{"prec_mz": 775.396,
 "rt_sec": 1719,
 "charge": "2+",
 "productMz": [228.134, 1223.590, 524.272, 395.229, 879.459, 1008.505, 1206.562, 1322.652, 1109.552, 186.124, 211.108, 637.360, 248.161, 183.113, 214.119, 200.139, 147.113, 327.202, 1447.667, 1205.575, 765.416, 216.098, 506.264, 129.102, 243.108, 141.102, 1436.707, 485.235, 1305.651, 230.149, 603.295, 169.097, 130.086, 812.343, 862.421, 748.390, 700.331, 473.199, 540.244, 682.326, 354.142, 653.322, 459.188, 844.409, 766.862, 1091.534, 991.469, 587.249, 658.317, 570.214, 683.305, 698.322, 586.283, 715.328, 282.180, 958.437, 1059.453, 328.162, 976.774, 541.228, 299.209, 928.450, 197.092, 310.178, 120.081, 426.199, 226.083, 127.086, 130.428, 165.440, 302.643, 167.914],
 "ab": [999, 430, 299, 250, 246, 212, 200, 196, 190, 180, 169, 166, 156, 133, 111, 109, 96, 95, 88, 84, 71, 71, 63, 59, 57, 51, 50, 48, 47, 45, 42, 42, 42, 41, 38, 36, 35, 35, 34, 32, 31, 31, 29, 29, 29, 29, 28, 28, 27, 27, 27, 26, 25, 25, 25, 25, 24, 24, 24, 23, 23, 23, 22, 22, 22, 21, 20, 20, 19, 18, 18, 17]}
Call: INVNTENQIEFTK
Certainty: 0.99
Alternatives: n/a
Matched intensity: 82%
Bonds covered: 12 of 12
Measured neutral mass: 1548.777 Da
Fragment annotation: immonium F 120.081, y1-H2O 129.102, y1-NH3 130.086, y1 147.113, internal-NV-CO 186.124, a2 200.139, b2-NH3 211.108, internal-NV 214.119, internal-NT 216.098, b2 228.134, y2-H2O 230.149, internal-NQ 243.108, y2 248.161, a3 299.209, b3-NH3 310.178, b3 327.202, internal-NVN 328.162, y3 395.229, internal-NTEN 459.188, internal-TENQ 473.199, internal-ENQI 485.235, y4-H2O 506.264, y4 524.272, y10-H2O++ 603.295, y5 637.360, b6-H2O 653.322, y6-NH3 748.390, y6 765.416, y7 879.459, y8-NH3 991.469, y8 1008.505, y9-H2O 1091.534, y9 1109.552, y10-H2O 1205.575, y10-NH3 1206.562, y10 1223.590, y11 1322.652, y12 1436.707

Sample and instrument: The peptides result from digestion with trypsin. Tandem mass spectra were obtained on Q Exactive HF by means of HCD fragmentation.